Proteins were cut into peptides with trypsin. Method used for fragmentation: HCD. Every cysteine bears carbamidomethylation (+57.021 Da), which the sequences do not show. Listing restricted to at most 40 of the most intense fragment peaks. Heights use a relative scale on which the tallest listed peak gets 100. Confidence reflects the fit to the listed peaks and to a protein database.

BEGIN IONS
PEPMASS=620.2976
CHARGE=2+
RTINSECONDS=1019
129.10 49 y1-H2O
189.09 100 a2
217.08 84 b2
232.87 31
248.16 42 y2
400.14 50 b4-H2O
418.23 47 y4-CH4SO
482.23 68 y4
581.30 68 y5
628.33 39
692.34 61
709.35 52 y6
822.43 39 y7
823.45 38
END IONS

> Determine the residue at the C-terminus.
Lysine [K].

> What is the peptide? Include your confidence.
SENSIQVSM(+15.99)TK (prob. 0.99)

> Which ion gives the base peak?
Identity of m/z 189.09: a2 - the first 2 residues (SE), charge 1+, minus CO.

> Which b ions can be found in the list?
b2.

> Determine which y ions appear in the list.
y2, y4, y5, y6 and y7.

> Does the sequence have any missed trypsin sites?
Zero missed sites.